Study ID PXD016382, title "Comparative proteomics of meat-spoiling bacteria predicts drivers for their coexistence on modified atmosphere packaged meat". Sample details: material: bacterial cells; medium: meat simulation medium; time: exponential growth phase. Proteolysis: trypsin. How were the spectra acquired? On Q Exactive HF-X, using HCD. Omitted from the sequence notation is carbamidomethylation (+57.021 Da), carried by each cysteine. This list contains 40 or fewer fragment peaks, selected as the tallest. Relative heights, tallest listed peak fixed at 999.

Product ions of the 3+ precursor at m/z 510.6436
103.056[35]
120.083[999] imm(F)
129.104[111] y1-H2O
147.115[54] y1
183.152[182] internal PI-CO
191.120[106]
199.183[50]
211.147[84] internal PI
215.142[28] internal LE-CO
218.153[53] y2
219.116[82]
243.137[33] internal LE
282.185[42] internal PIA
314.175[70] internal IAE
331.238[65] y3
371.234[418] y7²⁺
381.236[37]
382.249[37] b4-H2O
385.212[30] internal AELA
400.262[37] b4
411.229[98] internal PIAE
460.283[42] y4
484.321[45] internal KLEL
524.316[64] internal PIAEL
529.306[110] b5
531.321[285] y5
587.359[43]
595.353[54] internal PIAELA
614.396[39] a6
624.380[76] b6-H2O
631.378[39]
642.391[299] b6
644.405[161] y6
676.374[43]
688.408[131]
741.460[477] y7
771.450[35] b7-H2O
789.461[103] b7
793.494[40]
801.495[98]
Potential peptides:
#1 GTKLELFPIAELAK | secure
Modified residues: none
Precursor mass error: +14.7 ppm
Matched intensity: 85%
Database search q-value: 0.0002
Precursor neutral mass: 1528.909 Da
Order taken from the database: G1-L4